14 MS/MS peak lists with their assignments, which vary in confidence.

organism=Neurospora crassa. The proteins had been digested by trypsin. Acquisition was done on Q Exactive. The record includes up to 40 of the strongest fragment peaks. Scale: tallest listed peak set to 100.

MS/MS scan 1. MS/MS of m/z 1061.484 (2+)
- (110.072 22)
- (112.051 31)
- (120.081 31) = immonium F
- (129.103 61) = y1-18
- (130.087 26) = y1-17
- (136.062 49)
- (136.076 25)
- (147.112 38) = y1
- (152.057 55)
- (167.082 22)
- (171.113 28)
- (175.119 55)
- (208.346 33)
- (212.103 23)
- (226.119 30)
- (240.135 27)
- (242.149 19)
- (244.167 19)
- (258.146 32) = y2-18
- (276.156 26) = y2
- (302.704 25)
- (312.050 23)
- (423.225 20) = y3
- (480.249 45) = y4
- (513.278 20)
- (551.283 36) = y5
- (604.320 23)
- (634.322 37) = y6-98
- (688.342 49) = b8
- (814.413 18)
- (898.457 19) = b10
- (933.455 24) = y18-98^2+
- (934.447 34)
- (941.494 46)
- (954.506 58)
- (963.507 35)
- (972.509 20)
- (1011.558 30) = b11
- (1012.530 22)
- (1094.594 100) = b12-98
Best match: TGSTAGGRPIIT(ph)PTT(ph)AGFEK
Confidence in the match: 65%
Not ruled out: TGSTAGGRPIIT(ph)PT(ph)TAGFEK (prob. 30%)
Same sequence; the site is what is uncertain.

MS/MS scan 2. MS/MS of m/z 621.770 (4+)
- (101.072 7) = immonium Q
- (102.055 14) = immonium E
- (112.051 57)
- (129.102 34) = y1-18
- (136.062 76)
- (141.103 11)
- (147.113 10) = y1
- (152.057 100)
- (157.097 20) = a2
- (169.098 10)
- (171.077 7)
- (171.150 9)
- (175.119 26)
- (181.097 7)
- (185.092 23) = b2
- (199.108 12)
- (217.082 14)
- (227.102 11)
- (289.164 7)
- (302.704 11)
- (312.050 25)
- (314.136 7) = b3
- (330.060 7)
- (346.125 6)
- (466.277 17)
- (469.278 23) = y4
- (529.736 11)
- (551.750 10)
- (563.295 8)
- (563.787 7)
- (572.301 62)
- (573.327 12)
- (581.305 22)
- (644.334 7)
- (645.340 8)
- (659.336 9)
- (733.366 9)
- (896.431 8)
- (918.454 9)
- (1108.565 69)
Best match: SPEPAES(ph)AS(ph)EDELKEQKPPQK
Confidence in the match: 60%
Not ruled out: none

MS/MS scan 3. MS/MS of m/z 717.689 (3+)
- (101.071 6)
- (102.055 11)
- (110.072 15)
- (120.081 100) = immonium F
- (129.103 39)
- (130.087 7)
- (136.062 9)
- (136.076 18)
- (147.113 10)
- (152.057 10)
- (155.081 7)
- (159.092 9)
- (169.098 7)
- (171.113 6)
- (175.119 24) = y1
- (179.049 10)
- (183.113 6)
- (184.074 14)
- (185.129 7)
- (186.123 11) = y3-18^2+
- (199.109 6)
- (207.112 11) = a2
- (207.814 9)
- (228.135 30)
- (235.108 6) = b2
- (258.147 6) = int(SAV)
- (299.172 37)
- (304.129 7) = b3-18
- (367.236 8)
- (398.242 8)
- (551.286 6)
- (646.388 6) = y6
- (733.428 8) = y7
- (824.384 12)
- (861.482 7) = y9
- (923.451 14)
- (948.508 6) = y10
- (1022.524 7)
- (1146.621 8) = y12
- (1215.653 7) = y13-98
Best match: FSSALFGKS(ph)PTSGASSAVTIR
Confidence in the match: 75%
Not ruled out: FSS(ph)ALFGKSPTSGASSAVTIR (prob. 10%)
Same sequence; the site is what is uncertain.

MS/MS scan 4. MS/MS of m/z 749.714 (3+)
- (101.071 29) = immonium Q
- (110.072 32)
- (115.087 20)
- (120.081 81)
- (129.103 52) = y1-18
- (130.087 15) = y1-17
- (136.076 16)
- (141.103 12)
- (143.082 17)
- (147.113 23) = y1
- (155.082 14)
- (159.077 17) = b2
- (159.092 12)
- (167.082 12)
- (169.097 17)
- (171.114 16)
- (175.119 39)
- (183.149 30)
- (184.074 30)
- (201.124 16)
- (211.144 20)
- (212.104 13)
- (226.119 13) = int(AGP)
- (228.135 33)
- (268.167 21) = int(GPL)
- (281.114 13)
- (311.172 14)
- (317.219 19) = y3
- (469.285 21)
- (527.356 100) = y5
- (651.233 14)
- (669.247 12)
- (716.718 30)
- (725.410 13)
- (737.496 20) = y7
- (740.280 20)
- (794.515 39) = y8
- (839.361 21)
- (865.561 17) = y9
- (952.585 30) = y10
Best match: ASS(ph)DGEGTAVVQLSAGPLPLGLK
Confidence in the match: 45%
Not ruled out: ASSDGEGT(ph)AVVQLSAGPLPLGLK (prob. 30%); AS(ph)SDGEGTAVVQLSAGPLPLGLK (prob. 5%)
Same sequence; the site is what is uncertain.

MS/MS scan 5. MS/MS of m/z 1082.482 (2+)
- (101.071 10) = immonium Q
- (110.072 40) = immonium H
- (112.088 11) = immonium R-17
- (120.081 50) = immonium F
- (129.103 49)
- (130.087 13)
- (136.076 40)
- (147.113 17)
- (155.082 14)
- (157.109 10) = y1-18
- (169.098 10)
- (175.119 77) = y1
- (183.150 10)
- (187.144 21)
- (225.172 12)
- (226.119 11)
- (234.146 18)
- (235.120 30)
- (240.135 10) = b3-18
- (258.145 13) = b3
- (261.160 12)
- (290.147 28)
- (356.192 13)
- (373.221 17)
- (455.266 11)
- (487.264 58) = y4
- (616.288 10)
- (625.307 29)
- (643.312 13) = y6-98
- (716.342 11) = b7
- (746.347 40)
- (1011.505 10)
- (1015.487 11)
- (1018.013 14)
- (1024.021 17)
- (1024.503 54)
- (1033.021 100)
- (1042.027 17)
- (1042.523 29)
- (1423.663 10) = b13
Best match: SGIFSSHHDDQLVSS(ph)PSQR
Confidence in the match: 80%
Not ruled out: SGIFSSHHDDQLVS(ph)SPSQR (prob. 5%)
Same sequence; the site is what is uncertain.

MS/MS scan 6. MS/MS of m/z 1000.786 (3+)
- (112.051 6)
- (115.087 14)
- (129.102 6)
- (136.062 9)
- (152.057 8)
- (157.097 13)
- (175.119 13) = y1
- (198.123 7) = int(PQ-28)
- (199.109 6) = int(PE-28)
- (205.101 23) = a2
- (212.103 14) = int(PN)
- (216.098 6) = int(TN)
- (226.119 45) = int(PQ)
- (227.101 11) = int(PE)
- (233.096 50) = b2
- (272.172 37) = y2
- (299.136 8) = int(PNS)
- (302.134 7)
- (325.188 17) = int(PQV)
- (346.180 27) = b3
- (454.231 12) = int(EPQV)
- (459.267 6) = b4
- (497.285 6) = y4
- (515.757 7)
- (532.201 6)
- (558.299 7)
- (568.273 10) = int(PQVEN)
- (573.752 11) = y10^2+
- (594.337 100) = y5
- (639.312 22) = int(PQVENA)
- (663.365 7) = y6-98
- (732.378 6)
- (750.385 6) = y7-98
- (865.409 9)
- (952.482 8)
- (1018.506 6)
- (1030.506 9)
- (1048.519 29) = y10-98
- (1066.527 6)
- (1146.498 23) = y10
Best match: TMILTNSNDPEPQVENAPNSSS(ph)PPQPR
Confidence in the match: 85%
Not ruled out: none
Calculated mass: 2999.3332 Da
Share of listed intensity explained: 80%
Cleavages seen: 8 of 26

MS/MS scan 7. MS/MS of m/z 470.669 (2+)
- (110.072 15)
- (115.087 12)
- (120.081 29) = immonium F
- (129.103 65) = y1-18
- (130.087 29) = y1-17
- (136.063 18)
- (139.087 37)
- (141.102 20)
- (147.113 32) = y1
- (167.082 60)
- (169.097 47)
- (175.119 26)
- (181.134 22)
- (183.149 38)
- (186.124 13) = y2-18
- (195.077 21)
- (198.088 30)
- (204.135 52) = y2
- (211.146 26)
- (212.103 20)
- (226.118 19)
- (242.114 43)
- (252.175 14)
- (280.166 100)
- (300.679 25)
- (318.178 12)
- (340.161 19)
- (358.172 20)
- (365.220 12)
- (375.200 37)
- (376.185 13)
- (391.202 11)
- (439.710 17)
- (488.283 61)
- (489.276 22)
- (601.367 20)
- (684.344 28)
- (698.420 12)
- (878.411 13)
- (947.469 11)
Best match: S(ph)FSM(ox)GMGK
Confidence in the match: 60%
Not ruled out: S(ph)FSMGM(ox)GK (prob. 20%); SFS(ph)MGM(ox)GK (prob. 10%)
Same sequence; the site is what is uncertain.

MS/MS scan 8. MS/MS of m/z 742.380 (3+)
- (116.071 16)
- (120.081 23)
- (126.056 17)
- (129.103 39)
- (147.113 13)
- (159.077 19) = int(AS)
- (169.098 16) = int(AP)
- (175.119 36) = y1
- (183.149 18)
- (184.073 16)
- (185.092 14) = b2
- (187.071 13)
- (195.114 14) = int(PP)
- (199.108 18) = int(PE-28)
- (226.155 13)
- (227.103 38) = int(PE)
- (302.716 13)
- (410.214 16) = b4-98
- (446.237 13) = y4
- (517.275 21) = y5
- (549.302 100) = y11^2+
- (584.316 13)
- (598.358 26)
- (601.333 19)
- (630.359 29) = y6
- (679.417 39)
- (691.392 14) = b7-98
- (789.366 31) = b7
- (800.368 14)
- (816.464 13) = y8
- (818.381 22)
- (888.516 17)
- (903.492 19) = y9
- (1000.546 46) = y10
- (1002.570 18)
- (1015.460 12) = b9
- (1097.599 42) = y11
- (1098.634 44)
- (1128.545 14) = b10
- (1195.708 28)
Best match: SPRS(ph)PLAPELPPSSVIASPSR
Confidence in the match: 80%
Not ruled out: S(ph)PRSPLAPELPPSSVIASPSR (prob. 15%)
Same sequence; the site is what is uncertain.

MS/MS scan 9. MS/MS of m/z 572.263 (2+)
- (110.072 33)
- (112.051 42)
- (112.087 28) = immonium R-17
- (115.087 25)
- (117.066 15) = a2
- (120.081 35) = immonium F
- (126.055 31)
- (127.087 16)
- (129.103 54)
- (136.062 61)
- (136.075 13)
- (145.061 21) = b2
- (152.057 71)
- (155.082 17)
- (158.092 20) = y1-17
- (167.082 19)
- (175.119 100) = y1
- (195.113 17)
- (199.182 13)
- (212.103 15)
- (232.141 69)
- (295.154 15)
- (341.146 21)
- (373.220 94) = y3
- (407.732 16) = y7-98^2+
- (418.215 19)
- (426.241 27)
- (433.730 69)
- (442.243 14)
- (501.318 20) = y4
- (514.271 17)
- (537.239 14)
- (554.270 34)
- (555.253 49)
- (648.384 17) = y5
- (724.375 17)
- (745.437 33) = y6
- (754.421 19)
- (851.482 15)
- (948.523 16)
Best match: GSSS(ph)PFKPTR
Confidence in the match: 95%
Not ruled out: none
Calculated mass: 1142.5121 Da
Share of listed intensity explained: 32%
Cleavages seen: 6 of 9

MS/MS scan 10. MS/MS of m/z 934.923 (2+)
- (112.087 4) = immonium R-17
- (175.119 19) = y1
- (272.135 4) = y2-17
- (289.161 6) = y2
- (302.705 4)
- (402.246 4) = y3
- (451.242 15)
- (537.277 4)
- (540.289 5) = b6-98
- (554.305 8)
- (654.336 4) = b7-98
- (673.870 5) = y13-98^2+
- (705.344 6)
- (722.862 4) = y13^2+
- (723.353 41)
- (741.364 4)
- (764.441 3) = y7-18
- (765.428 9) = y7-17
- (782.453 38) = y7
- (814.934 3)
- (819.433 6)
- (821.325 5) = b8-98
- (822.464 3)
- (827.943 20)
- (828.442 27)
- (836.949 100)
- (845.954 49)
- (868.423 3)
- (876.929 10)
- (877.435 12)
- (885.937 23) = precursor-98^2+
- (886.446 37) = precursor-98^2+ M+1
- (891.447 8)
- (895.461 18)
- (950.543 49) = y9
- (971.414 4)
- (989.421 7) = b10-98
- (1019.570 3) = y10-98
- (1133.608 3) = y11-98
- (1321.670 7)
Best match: GTVS(ph)GRNS(ph)PAPPSVLNR
Confidence in the match: 50%
Not ruled out: GT(ph)VSGRNS(ph)PAPPSVLNR (prob. 45%)
Same sequence; the site is what is uncertain.

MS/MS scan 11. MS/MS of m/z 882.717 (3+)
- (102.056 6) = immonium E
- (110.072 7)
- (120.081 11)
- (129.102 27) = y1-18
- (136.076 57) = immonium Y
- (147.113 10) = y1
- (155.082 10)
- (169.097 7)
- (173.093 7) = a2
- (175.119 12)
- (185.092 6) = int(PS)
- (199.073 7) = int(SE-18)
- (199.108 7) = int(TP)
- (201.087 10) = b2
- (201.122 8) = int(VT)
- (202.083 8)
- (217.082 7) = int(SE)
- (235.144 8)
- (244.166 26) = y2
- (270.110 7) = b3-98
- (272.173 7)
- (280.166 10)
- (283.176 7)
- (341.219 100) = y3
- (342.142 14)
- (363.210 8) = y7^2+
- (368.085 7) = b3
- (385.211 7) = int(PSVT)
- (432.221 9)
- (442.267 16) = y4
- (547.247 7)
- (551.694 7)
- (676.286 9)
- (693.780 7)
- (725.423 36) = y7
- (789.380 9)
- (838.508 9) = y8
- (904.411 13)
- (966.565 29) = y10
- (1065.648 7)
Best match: AES(ph)PSDRS(ph)PDSEYVGALPSVTPPK
Confidence in the match: 50%
Not ruled out: AES(ph)PSDRSPDS(ph)EYVGALPSVTPPK (prob. 20%); AES(ph)PS(ph)DRSPDSEYVGALPSVTPPK (prob. 10%); AES(ph)PSDRSPDSEY(ph)VGALPSVTPPK (prob. 5%)
Same sequence; the site is what is uncertain.

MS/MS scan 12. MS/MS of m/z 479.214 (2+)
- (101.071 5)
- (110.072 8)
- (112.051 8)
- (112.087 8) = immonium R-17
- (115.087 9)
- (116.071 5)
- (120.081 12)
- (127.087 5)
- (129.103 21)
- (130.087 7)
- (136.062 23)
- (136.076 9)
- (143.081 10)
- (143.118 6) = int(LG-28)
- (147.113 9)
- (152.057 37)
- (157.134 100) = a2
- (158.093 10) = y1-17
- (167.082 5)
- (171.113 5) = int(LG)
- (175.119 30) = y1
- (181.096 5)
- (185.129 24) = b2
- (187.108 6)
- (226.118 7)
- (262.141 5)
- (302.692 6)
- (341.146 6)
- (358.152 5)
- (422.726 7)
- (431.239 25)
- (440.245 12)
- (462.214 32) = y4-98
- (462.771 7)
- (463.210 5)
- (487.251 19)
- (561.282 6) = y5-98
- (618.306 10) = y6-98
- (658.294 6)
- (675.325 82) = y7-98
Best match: ALGGVS(ph)MSR
Confidence in the match: 70%
Not ruled out: ALGGVSMS(ph)R (prob. 30%)
Same sequence; the site is what is uncertain.

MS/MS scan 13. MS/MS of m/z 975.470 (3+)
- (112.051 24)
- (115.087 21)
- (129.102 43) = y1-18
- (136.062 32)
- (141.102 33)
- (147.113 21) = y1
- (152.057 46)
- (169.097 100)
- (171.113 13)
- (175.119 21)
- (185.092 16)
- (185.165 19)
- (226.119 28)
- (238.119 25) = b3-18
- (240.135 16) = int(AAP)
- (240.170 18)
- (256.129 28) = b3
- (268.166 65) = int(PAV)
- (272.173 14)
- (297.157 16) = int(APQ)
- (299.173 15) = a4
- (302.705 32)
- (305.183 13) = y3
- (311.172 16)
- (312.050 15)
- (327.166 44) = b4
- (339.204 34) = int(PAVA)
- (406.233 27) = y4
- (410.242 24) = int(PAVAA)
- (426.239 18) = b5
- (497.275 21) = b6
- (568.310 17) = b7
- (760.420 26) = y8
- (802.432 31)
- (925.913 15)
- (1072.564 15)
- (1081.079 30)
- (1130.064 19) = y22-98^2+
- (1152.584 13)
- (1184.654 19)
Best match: ASPAVAAPQANGVTTLS(ph)RPQS(ph)PASVTSAK
Confidence in the match: 25%
Not ruled out: ASPAVAAPQANGVT(ph)TLS(ph)RPQSPASVTSAK (prob. 15%); ASPAVAAPQANGVT(ph)TLSRPQS(ph)PASVTSAK (prob. 15%); ASPAVAAPQANGVTT(ph)LSRPQS(ph)PASVTSAK (prob. 15%)
Same sequence; the site is what is uncertain.

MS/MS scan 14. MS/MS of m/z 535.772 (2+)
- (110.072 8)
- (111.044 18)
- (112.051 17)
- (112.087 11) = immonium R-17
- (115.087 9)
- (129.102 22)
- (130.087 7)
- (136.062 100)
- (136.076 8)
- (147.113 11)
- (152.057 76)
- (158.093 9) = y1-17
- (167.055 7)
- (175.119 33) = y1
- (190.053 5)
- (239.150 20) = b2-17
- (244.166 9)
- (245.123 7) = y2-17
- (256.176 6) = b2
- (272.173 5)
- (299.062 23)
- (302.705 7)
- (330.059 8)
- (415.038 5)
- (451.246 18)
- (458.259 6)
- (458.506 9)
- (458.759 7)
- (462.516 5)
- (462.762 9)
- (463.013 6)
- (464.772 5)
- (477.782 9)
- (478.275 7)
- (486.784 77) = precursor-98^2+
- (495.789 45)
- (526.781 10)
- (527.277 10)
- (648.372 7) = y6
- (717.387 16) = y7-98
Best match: VRS(ph)ATTLSR
Confidence in the match: 80%
Not ruled out: none